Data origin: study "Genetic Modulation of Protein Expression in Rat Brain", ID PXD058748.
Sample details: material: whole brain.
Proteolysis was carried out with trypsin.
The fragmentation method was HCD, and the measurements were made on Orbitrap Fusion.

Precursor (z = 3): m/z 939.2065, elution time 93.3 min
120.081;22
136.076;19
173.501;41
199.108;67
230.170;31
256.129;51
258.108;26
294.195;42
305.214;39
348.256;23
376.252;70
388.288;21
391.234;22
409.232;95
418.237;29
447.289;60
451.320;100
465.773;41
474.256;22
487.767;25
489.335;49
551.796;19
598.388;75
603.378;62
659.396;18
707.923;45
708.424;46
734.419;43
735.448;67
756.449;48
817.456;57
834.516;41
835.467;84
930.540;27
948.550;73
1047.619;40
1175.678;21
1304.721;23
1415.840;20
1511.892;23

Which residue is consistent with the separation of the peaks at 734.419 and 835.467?
It works out to 101.048, which fits threonine (T) (residue mass 101.048).

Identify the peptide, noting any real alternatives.
[TMTpro]-ALNMTLVQEPPPVSTVVHFK[TMTpro]
Match probability: 0.99

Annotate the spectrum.
imm. F 120.081; internal QE 258.108; intact tag 305.214; a1 348.256; b1 376.252; internal PPPV 391.234; y1 451.320; b2 489.335; y2 598.388; b3 603.378; y9++ 659.396; y10++ 707.923; y10++ isotope 708.424; b4 734.419; y3 735.448; y11++ 756.449; b5-H2O 817.456; y4 834.516; b5 835.467; b6-H2O 930.540; b6 948.550; b7 1047.619; b8 1175.678; b9 1304.721; y11 1511.892

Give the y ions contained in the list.
y1, y2, y3, y4, y9, y10 and y11.

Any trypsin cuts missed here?
Missed cleavages: none.

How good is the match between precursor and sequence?
theoretical_mz=939.2060; error=+0.5 ppm.

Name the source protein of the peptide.
Tensin 3 (Tns3, A0A8I6A502), residues 1483 to 1502.